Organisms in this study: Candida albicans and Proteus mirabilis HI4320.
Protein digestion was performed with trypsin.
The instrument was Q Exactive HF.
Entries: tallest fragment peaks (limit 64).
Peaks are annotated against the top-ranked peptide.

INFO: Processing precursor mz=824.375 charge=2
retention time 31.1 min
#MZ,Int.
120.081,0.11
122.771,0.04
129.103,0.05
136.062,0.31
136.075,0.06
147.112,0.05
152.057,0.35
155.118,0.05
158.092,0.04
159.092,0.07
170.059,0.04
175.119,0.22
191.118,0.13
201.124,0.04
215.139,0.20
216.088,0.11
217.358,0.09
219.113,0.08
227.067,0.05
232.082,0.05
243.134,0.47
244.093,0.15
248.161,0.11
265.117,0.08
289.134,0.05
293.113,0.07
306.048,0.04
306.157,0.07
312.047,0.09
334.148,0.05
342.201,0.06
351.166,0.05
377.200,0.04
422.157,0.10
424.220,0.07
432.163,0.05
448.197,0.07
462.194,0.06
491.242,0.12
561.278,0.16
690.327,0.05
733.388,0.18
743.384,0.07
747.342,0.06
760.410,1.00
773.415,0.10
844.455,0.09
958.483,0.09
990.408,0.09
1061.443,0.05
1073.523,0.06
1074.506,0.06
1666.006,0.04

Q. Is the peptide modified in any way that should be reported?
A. None to report.

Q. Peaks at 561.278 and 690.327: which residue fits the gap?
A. That is a gap of 129.049, so it matches glutamate (E) (residue mass 129.043).

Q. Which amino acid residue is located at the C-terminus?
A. Lysine, i.e. K.

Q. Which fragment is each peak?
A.
243.134,b2
215.139,a2
561.278,y5
424.220,y4
342.201,b3
747.342,y7
136.075,Imm-Y
147.112,y1
690.327,y6
129.103,y1-H2O

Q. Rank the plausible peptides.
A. IEVMNANEGEHGGYK (0.99)

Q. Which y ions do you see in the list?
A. y1, y4, y5, y6 and y7.

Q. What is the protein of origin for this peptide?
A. Peptide chain release factor 1 (prfA, B4EVR7, Proteus mirabilis), residues 146 to 160.

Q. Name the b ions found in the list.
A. b2 and b3.